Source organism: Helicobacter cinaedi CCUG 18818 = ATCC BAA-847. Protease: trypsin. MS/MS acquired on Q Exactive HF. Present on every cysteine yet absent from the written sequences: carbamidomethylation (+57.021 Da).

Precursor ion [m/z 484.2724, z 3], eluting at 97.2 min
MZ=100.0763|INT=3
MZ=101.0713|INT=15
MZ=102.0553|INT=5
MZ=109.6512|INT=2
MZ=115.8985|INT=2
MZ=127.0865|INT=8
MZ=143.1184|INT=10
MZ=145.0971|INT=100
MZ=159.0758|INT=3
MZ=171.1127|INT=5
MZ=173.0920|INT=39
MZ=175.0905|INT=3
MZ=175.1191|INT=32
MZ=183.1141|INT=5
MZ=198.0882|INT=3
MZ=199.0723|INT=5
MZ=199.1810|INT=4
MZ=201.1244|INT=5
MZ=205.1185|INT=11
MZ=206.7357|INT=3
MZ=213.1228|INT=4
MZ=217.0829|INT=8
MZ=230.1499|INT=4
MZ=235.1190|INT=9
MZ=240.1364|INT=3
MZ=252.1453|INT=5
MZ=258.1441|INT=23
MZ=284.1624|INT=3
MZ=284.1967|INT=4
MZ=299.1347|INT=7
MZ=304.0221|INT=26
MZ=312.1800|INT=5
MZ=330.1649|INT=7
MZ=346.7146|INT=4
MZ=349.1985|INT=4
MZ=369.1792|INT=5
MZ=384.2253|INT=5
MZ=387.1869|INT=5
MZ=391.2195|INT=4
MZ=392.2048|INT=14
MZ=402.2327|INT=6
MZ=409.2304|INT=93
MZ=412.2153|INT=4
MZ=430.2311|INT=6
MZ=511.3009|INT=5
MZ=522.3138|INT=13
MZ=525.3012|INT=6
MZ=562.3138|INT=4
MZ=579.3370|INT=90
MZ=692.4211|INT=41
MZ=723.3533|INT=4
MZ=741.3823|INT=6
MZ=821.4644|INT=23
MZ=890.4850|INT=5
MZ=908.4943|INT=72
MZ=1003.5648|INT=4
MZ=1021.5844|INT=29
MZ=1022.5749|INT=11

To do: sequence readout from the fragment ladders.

The precursor's neutral mass is 1449.795 Da, given m/z 484.2724 and charge 3+.

Stepping through the y ions from the C-terminus, beginning from water plus a proton (19.018):
y1 175.1191: +156.1013 = R
y2 312.1800: +137.0609 = H
y3 409.2304: +97.0504 = P
y4 522.3138: +113.0834 = L/I
y5 579.3370: +57.0232 = G
y6 692.4211: +113.0841 = L/I
y7 821.4644: +129.0433 = E
y8 908.4943: +87.0299 = S
y9 1021.5844: +113.0901 = L/I
From: last y ion; to: whole peptide (MH+); difference: 429.22 = an unread stretch

Take a proton (1.007) as the start and read the b series from the N-terminus:
b2 173.0920: +172.0847 = possibly A + T (order not shown)
b 430.2311: +257.1391 = possibly E + K, or R + T (order not shown)

These singly charged ions give only part of the sequence: [172.0847 Da][257.1391 Da]LSELGLPHR. Read L as L or I.

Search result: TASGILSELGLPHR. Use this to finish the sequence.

172.0847 Da is TA, whose residues add up to 172.085.
257.1391 Da is SGI, whose residues add up to 257.138.
Total: 1449.794 Da calculated, 1449.795 Da from the precursor.

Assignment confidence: firm
Peak annotations: 102.06 Imm-E | 143.12 internal GI-CO | 145.10 a2+ | 159.08 internal AS | 171.11 internal GI | 173.09 b2+ | 175.12 y1+ | 183.11 internal LS-H2O | 199.07 internal SE-H2O | 201.12 internal LS | 205.12 y3++ | 217.08 internal SE | 235.12 internal PH | 240.14 internal SGI-H2O | 258.14 internal SGI | 284.20 internal GIL | 299.13 b4-H2O+ | 312.18 y2+ | 330.16 internal LSE | 346.71 y6++ | 387.19 internal SELG | 391.22 y3-H2O+ | 392.20 y3-NH3+ | 402.23 y7-H2O++ | 409.23 y3+ | 412.22 b5-H2O+ | 430.23 b5+ | 511.30 y9++ | 522.31 y4+ | 525.30 b6-H2O+ | 562.31 y5-NH3+ | 579.34 y5+ | 692.42 y6+ | 741.38 b8-H2O+ | 821.46 y7+ | 890.49 y8-H2O+ | 908.49 y8+ | 1003.56 y9-H2O+ | 1021.58 y9+